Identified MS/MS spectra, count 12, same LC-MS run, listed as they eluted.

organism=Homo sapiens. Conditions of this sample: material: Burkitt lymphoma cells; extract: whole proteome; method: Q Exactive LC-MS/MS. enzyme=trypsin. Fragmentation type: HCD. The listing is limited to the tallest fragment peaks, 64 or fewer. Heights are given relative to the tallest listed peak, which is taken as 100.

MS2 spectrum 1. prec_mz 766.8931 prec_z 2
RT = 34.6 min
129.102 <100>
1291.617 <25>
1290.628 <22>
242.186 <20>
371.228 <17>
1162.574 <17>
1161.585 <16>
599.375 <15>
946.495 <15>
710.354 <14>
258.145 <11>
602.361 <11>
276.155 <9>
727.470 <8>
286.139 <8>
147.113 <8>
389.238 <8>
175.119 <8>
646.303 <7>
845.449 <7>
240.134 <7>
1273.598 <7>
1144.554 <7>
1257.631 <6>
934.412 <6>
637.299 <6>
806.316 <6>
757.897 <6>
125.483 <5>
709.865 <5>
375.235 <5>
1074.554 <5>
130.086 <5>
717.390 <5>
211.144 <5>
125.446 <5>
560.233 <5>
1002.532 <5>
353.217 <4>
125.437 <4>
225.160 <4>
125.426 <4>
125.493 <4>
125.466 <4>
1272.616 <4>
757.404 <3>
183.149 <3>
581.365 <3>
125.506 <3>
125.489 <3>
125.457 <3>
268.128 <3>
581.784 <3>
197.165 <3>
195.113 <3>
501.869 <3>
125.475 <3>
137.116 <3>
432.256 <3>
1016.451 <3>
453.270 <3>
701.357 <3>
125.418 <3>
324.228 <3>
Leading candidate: LKESQTQDNITVR selected as M+1 (fairly confident)
Protein's organism: Homo sapiens
Neutral mass: 1531.772 Da (M+1 peak)
Order taken from the database: N9-I10, T11-V12
Ions assigned: y1 (175.119); b2-NH3 (225.160); b2 (242.186); b3-H2O (353.217); b3 (371.228); y3 (375.235); y5 (602.361); y11-NH3++ (637.299); y12-NH3++ (701.357); y12++ (709.865); y6 (717.390); precursor-H2O++ (757.404); precursor-NH3++ (757.897); y7 (845.449); y8 (946.495); y9 (1074.554); y10-NH3 (1144.554); y10 (1161.585); y11-H2O (1272.616); y11-NH3 (1273.598); y11 (1290.628)

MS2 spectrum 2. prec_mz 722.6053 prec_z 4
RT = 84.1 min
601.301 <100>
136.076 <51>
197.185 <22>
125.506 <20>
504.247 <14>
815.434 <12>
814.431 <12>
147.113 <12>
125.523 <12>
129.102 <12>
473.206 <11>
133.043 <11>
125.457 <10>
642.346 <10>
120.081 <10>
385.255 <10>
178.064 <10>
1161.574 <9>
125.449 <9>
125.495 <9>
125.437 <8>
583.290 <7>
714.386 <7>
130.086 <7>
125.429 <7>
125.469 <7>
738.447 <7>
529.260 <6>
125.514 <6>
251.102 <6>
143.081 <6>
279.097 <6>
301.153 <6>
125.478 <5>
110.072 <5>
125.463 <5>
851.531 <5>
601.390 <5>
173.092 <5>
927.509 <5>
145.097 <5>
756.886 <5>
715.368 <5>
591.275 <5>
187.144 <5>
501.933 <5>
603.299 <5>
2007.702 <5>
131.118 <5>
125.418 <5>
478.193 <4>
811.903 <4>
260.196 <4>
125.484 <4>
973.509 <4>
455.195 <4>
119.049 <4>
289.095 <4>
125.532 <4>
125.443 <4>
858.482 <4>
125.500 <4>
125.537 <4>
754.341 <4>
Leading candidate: TALKEDGVLC[+57.0215]C[+57.0215]QGEC[+57.0215]QWLHLDLIK selected as M+1 (fairly confident)
Protein's organism: Homo sapiens
Neutral mass: 2886.392 Da (M+1 peak)
Order taken from the database: T1-A2, L3-V8, C10-W17, L20-D21
Ions assigned: imm(H) (110.072); y1-H2O (129.102); y1-NH3 (130.086); imm(C(cam)) (133.043); a2 (145.097); y1 (147.113); b2 (173.092); y3++ (187.144); y2 (260.196); y5 (601.390); y6 (738.447); y13-NH3++ (811.903); b8 (814.431); b8 iso1 (815.434); y7 (851.531); b9 (927.509)

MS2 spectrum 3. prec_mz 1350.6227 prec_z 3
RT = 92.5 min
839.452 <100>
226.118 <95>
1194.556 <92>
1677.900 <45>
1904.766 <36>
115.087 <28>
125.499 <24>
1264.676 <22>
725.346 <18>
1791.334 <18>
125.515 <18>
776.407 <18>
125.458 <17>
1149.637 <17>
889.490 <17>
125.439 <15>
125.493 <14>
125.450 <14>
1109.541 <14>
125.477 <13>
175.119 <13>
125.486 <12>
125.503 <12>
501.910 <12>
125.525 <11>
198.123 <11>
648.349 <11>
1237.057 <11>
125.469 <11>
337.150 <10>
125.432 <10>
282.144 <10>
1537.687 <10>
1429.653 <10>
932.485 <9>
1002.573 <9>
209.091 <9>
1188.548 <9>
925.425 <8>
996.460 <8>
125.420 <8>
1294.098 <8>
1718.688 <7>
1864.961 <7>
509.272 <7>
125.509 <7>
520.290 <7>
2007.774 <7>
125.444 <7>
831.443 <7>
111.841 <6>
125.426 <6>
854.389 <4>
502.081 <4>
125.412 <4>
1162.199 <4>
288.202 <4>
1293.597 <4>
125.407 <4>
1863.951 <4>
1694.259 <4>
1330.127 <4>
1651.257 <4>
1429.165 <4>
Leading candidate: [+43.0058]-AEPQPPSGGLTDEAALSC[+57.0215]C[+57.0215]SDADPSTKDFLLQQTMLR (fairly confident)
Protein's organism: Homo sapiens
Neutral mass: 4048.846 Da
Order taken from the database: A1-Q4, S7-D12, E13-A15, S17-D21, A22-D23, P24-K27, T34-M35
Ions assigned: y1 (175.119); internal PPS (282.144); y2 (288.202); internal PPSGGL (509.272); y4 (520.290); y5 (648.349); y6 (776.407); y14++ (839.452); y7 (889.490); y16++ (932.485); y8 (1002.573); y9 (1149.637); y21++ (1237.057); y10 (1264.676); y22++ (1293.597); y22++ iso1 (1294.098); y25++ (1429.165); y14 (1677.900); y31++ (1694.259); y33++ (1791.334); y16 (1863.951); y16 iso1 (1864.961)

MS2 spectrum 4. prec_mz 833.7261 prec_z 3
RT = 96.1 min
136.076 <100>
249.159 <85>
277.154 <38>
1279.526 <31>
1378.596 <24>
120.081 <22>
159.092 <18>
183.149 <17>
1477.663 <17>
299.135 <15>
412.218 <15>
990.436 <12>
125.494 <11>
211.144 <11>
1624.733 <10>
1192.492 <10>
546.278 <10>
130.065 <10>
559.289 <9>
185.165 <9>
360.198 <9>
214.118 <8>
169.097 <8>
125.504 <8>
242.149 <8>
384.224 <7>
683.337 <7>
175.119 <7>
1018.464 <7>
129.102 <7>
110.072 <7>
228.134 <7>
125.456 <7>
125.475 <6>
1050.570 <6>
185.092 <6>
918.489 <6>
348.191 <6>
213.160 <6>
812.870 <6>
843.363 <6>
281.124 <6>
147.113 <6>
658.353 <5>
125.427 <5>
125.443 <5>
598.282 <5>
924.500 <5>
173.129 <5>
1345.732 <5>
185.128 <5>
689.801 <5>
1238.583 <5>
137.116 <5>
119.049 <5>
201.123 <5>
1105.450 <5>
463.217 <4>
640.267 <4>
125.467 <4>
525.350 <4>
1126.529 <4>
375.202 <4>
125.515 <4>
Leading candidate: YLADPSNLFVVSSDFC[+57.0215]HWGQR selected as M+1 (fairly confident)
Protein's organism: Homo sapiens
Neutral mass: 2498.156 Da (M+1 peak)
Order taken from the database: Y1-L2, P5-L8, S13-D14, G19-Q20
Ions assigned: imm(H) (110.072); imm(F) (120.081); imm(Y) (136.076); imm(W) (159.092); y1 (175.119); internal PS (185.092); internal LA (185.128); internal NL (228.134); a2 (249.159); b2 (277.154); internal PSN-H2O (281.124); internal PSN (299.135); b3 (348.191); y3 (360.198); internal NLF (375.202); internal PSNL (412.218); b4 (463.217); y4 (546.278); internal PSNLF (559.289); y10++ (640.267); internal PSNLFV (658.353); y5 (683.337); y11++ (689.801); y13++ (812.870); y6 (843.363); y7 (990.436); y9 (1192.492); y10 (1279.526); y11 (1378.596); y12 (1477.663); y13 (1624.733)

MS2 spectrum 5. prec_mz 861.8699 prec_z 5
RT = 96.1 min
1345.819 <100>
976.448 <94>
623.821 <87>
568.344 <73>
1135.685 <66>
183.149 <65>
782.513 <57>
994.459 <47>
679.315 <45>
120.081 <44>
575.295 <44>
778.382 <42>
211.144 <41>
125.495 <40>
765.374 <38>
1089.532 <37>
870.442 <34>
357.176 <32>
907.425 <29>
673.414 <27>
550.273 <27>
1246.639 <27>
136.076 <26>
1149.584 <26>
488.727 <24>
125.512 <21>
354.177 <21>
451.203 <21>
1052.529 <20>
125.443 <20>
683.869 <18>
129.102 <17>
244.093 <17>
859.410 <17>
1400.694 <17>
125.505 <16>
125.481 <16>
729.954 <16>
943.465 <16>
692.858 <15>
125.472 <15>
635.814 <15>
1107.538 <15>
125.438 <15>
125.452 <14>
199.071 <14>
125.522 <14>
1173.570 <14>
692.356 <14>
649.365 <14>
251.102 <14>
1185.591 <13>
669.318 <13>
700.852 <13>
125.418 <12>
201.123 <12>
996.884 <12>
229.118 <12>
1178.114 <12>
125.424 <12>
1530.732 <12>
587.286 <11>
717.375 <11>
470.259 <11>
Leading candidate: NAQHVEVESIPLPDMPHAPSNILIQDIPLPGAQPPSILKK selected as M+1 (fairly confident)
Protein's organism: Homo sapiens
Neutral mass: 4304.313 Da (M+1 peak)
Order taken from the database: N1-H4, P11-D26, P28-L29, P30-Q33, P34-K40
Ions assigned: y1-H2O (129.102); internal IP-CO (183.149); internal SI (201.123); internal IP (211.144); internal VE (229.118); internal QD (244.093); internal PGAQ (354.177); internal IQD (357.176); b4 (451.203); internal LIQD (470.259); b9-H2O++ (488.727); b5 (550.273); y11++ (568.344); y13++ (673.414); b6 (679.315); y14++ (729.954); b7 (778.382); y7 (782.513); b8 (907.425); b9-H2O (976.448); b9 (994.459); b10-H2O (1089.532); b10 (1107.538); y11 (1135.685); y13 (1345.819)

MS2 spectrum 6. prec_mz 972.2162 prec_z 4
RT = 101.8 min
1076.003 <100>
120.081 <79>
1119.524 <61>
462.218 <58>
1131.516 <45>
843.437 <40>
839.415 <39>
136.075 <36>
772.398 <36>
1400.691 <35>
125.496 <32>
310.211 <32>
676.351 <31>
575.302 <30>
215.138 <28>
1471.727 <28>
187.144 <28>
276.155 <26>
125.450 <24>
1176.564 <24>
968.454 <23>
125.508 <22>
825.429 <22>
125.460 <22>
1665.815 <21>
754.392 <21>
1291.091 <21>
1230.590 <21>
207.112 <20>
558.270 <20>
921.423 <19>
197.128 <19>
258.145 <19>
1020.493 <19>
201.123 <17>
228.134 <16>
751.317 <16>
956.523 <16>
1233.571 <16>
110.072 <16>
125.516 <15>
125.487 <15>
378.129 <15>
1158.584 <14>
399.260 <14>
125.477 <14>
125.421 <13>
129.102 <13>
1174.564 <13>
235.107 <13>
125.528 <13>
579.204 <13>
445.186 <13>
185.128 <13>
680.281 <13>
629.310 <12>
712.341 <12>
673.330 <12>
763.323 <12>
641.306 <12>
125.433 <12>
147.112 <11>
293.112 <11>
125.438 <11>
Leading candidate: LTLAC[+57.0215]GGVALNSFDDLSPDC[+57.0215]LGHAGLVYEYTLGEEK selected as M+1 (fairly confident)
Protein's organism: Homo sapiens
Neutral mass: 3884.836 Da (M+1 peak)
Order taken from the database: L1-T2, L3-A4, C5-G7, N11-F13, D15-L16, P18-L21, G22-H23, G25-L26, G33-E34
Ions assigned: imm(H) (110.072); imm(F) (120.081); y1-H2O (129.102); imm(Y) (136.075); y1 (147.112); internal LA (185.128); a2 (187.144); b2-H2O (197.128); internal LS (201.123); internal SF-CO (207.112); b2 (215.138); internal LN (228.134); internal SF (235.107); y2-H2O (258.145); y2 (276.155); internal YE (293.112); b3-H2O (310.211); internal FDD (378.129); b4 (399.260); y4 (462.218); y5-NH3 (558.270); y5 (575.302); b7 (673.330); y6 (676.351); internal PDC[+57.0215]LGH (680.281); b8-H2O (754.392); b8 (772.398); b9-H2O (825.429); y7 (839.415); b9 (843.437); b10 (956.523); y8 (968.454); y19++ (1076.003); y20++ (1119.524); y9 (1131.516); y10 (1230.590); y22++ (1233.571); y23++ (1291.091); y12 (1400.691); y13 (1471.727); y15 (1665.815)

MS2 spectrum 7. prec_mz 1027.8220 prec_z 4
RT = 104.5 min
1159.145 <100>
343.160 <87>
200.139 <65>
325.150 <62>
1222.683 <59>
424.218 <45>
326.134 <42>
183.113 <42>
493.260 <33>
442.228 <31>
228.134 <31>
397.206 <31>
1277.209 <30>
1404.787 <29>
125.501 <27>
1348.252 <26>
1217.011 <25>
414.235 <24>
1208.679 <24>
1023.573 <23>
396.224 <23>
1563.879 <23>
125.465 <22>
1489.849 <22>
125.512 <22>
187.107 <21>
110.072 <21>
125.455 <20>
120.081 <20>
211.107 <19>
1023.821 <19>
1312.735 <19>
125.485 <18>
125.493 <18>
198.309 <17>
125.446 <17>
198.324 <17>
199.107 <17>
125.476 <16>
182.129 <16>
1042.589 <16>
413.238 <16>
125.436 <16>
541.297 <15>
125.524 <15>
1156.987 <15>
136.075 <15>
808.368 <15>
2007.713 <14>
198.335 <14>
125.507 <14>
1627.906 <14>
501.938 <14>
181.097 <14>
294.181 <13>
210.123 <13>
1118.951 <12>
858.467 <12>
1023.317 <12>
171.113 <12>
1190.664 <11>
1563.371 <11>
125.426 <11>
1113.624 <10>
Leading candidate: QVDVPTLTGAFGILAAHVPTLQVLRPGLVVVHAEDGTTSK selected as M+1 (fairly confident)
Protein's organism: Homo sapiens
Neutral mass: 4107.259 Da (M+1 peak)
Order taken from the database: Q1-V2, P5-L7, T8-A10, G12-I13, L14-A15, P19-H32, A33-D35, G36-K40
Ions assigned: imm(H) (110.072); imm(F) (120.081); internal GI (171.113); internal PT-H2O (181.097); internal PT (199.107); a2 (200.139); b2-H2O (210.123); b2-NH3 (211.107); b2 (228.134); b3-H2O (325.150); b3-NH3 (326.134); b3 (343.160); internal PTLT (413.238); a4 (414.235); b4-H2O (424.218); b4 (442.228); y5 (493.260); internal PTLTGA (541.297); y8 (808.368); precursor-NH3++++ (1023.317); precursor-NH3++++ iso1 (1023.573); precursor-NH3++++ iso2 (1023.821); y30+++ (1042.589); y33+++ (1118.951); y22++ (1159.145); y23++ (1208.679); y36+++ (1222.683); y24++ (1277.209); y25++ (1312.735); y27++ (1404.787); y29++ (1489.849); y30++ (1563.371); y30++ iso1 (1563.879)

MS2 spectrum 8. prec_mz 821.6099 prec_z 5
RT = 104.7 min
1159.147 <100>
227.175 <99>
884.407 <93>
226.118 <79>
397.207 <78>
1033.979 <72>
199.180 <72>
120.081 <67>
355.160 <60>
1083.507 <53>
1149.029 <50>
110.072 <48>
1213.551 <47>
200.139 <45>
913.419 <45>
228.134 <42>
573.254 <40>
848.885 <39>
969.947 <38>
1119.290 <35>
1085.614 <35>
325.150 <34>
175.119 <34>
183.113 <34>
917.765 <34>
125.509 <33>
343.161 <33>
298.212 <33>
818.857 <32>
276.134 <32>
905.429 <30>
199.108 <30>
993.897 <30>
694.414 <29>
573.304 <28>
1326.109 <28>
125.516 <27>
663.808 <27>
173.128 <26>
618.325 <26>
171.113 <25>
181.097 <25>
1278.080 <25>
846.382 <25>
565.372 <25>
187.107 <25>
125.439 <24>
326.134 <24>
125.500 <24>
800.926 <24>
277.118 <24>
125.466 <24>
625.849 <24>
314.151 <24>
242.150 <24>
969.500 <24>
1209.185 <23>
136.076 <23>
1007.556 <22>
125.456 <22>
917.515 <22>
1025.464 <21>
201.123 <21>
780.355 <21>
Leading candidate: ILAPGIEPFSLQVSPQEMVQEIHQVLMDREDTC[+57.0215]HR selected as M+1 (fairly confident)
Protein's organism: Homo sapiens
Neutral mass: 4103.013 Da (M+1 peak)
Order taken from the database: P4-I6, P8-V13, P15-Q16, Q24-D28, R29-D31, T32-H34
Ions assigned: imm(H) (110.072); imm(F) (120.081); internal GI (171.113); internal SL-CO (173.128); y1 (175.119); internal SL-H2O (183.113); internal VS (187.107); a2 (199.180); internal QV-CO (200.139); internal SL (201.123); internal PQ (226.118); b2 (227.175); internal QV (228.134); internal LQ (242.150); b3 (298.212); y7+++ (325.150); internal PQE (355.160); internal PGIE (397.207); b6 (565.372); y4 (573.254); internal PFSLQ (573.304); b7 (694.414); y12++ (780.355); y13++ (848.885); y21+++ (884.407); y14++ (905.429); y22+++ (913.419); y15++ (969.947); b10-H2O (1007.556); y16-NH3++ (1025.464); y16++ (1033.979); y17++ (1083.507); y18++ (1149.029); y19++ (1213.551); y21++ (1326.109)

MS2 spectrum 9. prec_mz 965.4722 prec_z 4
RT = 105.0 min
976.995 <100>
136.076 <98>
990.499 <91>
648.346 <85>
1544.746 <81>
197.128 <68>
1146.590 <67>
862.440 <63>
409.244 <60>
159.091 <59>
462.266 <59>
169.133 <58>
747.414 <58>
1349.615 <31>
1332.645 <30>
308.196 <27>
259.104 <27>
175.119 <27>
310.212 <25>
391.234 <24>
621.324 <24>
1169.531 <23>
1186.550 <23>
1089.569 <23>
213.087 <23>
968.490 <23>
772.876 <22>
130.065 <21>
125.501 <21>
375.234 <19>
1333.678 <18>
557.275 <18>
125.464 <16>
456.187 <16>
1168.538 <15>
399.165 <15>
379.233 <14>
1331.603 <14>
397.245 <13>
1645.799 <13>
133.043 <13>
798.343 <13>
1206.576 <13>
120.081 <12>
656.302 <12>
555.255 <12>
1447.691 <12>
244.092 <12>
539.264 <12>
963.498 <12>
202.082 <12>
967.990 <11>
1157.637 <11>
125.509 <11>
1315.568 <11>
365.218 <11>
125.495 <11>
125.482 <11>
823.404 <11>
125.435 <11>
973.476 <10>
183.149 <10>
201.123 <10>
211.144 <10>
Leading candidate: SNGLGPVMSGNTAYPVISC[+57.0215]PPLTPDWGVQDVWSSLR selected as M+1 (fairly confident)
Protein's organism: Homo sapiens
Neutral mass: 3857.860 Da (M+1 peak)
Order taken from the database: S1-N2, L4-A13, P15-C19, P20-L22, D25-W26, S34-L35
Ions assigned: imm(C(cam)) (133.043); imm(Y) (136.076); imm(W) (159.091); internal PV-CO (169.133); y1 (175.119); internal PL-CO (183.149); internal PV (197.128); internal IS (201.123); b2 (202.082); internal PL (211.144); internal PD (213.087); internal QD (244.092); b3 (259.104); internal PPL (308.196); internal PVI (310.212); y3 (375.234); internal PVIS (397.245); internal PDW (399.165); internal PPLT (409.244); internal PDWG (456.187); y4 (462.266); internal PDWGV (555.255); internal PVISC[+57.0215] (557.275); internal PPLTPD (621.324); y5 (648.346); y6 (747.414); y13++ (772.876); y14++ (823.404); y7 (862.440); y17-H2O++ (967.990); y17-NH3++ (968.490); y8-NH3 (973.476); y17++ (976.995); y8 (990.499); y9 (1089.569); y10 (1146.590); b13-H2O (1168.538); b13-NH3 (1169.531); b13 (1186.550); b14-H2O (1331.603); b14 (1349.615); y12 (1447.691); y13 (1544.746); y14 (1645.799)

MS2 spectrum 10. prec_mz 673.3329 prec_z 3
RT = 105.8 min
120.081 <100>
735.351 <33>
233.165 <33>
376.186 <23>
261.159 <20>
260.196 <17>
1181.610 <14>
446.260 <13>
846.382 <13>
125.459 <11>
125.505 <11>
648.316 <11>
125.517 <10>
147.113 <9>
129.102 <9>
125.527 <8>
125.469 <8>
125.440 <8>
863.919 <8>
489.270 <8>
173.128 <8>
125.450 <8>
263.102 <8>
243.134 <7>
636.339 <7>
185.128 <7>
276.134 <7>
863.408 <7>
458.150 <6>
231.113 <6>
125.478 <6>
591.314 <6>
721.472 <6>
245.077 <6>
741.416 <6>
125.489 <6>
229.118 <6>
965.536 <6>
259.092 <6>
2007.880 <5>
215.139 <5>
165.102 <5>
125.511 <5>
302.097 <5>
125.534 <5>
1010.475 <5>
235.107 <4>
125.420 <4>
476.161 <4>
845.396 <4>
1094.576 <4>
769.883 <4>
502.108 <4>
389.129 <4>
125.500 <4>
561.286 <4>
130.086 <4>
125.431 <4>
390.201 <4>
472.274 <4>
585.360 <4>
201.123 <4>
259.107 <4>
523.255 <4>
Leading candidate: LFLDFLEEFQSSDGEIK selected as M+1 (fairly confident)
Protein's organism: Homo sapiens
Neutral mass: 2016.977 Da (M+1 peak)
Order taken from the database: L1-F2, L3-D4, L6-E8, G14-E15
Ions assigned: imm(F) (120.081); y1-H2O (129.102); y1-NH3 (130.086); y1 (147.113); internal LD-CO (201.123); internal LE-CO (215.139); internal LD (229.118); a2 (233.165); internal DF-CO (235.107); internal LE (243.134); internal EE (259.092); y2 (260.196); b2 (261.159); internal DF (263.102); internal FQ (276.134); internal DGE (302.097); internal FLD (376.186); internal SDGE (389.129); internal FLE (390.201); y4 (446.260); b4 (489.270); internal FLDF (523.255); y5 (561.286); b5 (636.339); y6 (648.316); y7 (735.351); y8-H2O (845.396); y8-NH3 (846.382); y8 (863.408); y9 (1010.475)

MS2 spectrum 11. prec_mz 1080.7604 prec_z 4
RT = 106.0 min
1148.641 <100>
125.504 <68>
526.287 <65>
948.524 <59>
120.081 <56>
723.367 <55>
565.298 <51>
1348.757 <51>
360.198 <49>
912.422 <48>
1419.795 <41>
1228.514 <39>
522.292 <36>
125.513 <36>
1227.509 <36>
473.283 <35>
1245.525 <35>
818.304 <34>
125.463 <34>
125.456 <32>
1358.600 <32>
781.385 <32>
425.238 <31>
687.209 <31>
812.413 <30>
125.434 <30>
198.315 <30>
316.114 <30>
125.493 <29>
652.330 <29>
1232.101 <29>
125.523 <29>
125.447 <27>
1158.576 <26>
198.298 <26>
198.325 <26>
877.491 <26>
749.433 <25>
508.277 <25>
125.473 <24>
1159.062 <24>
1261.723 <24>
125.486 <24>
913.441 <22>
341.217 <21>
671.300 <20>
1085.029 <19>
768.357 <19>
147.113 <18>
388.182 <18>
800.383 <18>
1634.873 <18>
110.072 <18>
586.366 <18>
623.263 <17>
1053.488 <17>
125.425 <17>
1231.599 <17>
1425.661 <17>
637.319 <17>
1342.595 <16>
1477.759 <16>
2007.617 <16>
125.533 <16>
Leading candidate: HLLSSDQMMDSILADEAFFSVNSSSESLNHLLYDEFVK selected as M+1 (fairly confident)
Protein's organism: Homo sapiens
Neutral mass: 4319.012 Da (M+1 peak)
Order taken from the database: H1-Q7, M9-S11, L13-A17, F18-E26, S27-L32, E35-V37
Ions assigned: imm(H) (110.072); imm(F) (120.081); y1 (147.113); internal ADE (316.114); internal SVNS (388.182); y4 (522.292); b11++ (623.263); y5 (637.319); b12-NH3++ (671.300); b7 (781.385); y6 (800.383); b8 (912.422); b11-H2O (1227.509); b11-H2O iso1 (1228.514); y21++ (1231.599); y21++ iso1 (1232.101); b11 (1245.525); b12 (1358.600); y12 (1477.759)

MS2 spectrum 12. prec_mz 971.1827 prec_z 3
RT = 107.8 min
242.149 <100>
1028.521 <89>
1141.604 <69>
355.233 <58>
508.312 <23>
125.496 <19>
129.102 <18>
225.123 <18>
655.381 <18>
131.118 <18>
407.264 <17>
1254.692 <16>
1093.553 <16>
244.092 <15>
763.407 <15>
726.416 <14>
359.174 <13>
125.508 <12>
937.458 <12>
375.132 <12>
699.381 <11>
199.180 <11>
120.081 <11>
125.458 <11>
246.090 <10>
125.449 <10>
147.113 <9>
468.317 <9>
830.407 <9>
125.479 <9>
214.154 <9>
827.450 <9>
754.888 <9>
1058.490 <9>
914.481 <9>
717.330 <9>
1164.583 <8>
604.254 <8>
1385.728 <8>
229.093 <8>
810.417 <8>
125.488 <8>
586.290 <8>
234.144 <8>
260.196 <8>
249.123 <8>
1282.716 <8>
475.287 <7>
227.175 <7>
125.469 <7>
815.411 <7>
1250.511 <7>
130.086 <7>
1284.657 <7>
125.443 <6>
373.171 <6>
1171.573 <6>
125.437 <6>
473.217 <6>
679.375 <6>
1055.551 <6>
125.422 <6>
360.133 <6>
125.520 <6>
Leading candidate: IQLINNMLDKVNEMIIGGGMAFTFLK selected as M+1 (fairly confident)
Protein's organism: Homo sapiens
Neutral mass: 2910.526 Da (M+1 peak)
Order taken from the database: I1-Q2, N5-M7, L8-D9, K10-V11, N12-E13, G19-M20
Ions assigned: imm(F) (120.081); y1-H2O (129.102); y1-NH3 (130.086); y1 (147.113); internal LI-CO (199.180); a2 (214.154); b2-NH3 (225.123); internal LI (227.175); internal NN (229.093); b2 (242.149); internal NE (244.092); internal NM (246.090); internal FT (249.123); y2 (260.196); b3 (355.233); internal NML (359.174); internal NNM (360.133); internal NEM (375.132); y3 (407.264); b4 (468.317); internal INNM (473.217); y4 (508.312); y5 (655.381); b6-NH3 (679.375); y6 (726.416); b13-NH3++ (754.888); b13++ (763.407); b7-NH3 (810.417); b7 (827.450); y8 (914.481); y10 (1028.521); b9 (1055.551); y11 (1141.604); y12 (1254.692); b11 (1282.716); y13 (1385.728)